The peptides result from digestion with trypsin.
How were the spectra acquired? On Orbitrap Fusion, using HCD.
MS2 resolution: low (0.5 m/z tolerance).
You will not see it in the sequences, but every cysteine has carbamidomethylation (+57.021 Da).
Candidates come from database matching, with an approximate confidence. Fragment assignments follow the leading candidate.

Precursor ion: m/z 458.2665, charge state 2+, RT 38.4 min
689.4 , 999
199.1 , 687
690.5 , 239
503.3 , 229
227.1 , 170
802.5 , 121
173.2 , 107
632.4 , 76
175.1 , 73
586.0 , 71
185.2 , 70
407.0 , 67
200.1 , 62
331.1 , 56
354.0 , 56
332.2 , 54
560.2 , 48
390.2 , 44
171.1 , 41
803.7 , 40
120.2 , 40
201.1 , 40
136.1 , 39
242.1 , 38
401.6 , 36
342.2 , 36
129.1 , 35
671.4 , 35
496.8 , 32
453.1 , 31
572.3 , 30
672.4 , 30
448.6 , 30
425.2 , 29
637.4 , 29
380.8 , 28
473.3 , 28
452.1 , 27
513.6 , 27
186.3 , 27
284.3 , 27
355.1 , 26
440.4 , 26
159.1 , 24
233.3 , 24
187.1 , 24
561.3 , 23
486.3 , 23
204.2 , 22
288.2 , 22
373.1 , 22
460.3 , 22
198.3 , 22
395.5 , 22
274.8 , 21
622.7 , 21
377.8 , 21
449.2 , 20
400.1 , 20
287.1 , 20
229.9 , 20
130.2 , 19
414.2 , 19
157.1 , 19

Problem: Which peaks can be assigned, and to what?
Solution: {"689.4": "y6", "199.1": "a2", "690.5": "y6 isotope", "503.3": "y4", "227.1": "b2", "802.5": "y7", "632.4": "y5", "175.1": "y1", "390.2": "y3", "671.4": "y6-H2O", "284.3": "b3", "486.3": "y4-NH3", "157.1": "y1-H2O"}

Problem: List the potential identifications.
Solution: LLGELNTR
Posterior probability: 99%
Next best: none close

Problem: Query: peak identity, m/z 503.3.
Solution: The signal at m/z 503.3 corresponds to y4, namely the last 4 residues (LNTR), charge 1+.

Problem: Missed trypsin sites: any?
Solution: Missed cleavages: none.

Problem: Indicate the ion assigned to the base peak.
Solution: m/z 689.4 is due to y6, that is, the last 6 residues (GELNTR), charge 1+.